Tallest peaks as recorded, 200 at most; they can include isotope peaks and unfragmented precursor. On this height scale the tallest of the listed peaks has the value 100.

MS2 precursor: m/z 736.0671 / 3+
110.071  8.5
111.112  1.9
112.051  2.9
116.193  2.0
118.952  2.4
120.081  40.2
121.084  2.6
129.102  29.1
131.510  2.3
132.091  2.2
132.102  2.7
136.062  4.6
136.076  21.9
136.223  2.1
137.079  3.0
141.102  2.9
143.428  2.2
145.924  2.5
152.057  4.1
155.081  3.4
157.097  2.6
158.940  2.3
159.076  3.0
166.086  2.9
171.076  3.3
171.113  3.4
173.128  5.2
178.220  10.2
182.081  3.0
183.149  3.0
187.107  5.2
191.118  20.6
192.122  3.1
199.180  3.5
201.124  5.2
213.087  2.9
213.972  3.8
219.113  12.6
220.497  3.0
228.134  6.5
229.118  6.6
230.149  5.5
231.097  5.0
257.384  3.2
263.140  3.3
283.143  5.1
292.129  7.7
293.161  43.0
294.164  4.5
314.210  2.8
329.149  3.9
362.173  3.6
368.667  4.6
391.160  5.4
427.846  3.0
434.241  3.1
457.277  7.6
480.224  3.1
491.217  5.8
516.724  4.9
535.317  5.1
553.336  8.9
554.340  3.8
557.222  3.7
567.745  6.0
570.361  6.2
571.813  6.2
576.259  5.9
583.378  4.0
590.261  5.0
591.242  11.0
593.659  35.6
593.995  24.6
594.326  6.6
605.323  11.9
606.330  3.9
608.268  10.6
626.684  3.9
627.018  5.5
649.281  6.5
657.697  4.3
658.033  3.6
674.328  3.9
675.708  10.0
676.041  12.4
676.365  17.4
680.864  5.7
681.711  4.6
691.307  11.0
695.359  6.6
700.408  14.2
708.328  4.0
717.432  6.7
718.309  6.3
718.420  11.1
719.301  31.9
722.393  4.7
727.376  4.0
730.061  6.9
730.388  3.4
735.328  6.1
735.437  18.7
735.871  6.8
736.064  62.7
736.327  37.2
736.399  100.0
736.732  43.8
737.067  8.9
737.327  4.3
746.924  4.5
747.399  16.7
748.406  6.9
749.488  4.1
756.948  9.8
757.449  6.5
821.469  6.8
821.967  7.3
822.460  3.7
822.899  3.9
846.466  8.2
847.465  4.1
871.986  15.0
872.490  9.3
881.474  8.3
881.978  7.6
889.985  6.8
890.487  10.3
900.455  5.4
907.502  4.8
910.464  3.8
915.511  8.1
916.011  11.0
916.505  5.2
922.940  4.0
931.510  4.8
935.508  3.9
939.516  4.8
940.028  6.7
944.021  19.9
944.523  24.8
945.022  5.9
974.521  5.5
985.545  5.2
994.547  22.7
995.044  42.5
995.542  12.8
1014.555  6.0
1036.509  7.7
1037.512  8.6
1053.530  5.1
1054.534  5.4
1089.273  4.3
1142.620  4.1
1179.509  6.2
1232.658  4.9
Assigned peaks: y6 (605.323), y7 (676.365), y8 (747.399), y9 (846.466), y10 (974.521), y14^2 (700.408), y15^2 (756.948), y16^2 (821.469), y17^2 (871.986), y18^2 (915.511), y19^2 (944.021), y20^2 (994.547), b2 (219.113), b12 (1232.658), b13^2 (680.864), y1-18 (129.102), y19-17^2 (935.508), y20-18^2 (985.545), a2 (191.118), parent-18^3 (730.061), parent^3 (736.064), imm(F) (120.081), imm(F)+i (121.084), a2+i (192.122), y6+i (606.330), parent^3+i (736.399), parent^3+2i (736.732), parent^3+3i (737.067), y8+i (748.406), y15^2+i (757.449), y16^2+i (821.967), y9+i (847.465), y17^2+i (872.490), y18^2+i (916.011), y18^2+2i (916.505), y19^2+i (944.523), y19^2+2i (945.022), y20^2+i (995.044), y20^2+2i (995.542)
Shortlist: {"AFTGSTEIGRVIQVAAGSSNLK": 0.99}
Molecular formula: C95H160N28O32; Monoisotopic mass: 2205.1753 Da; Precursor error: +1.9 ppm; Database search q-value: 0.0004; Observed mass: 2205.179 Da

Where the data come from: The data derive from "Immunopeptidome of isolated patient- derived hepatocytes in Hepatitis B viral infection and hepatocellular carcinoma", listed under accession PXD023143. Biological source: Homo sapiens. Keep in mind that nobody digested this sample with a protease before measuring it. Which instrument and fragmentation? Orbitrap Fusion Lumos and HCD.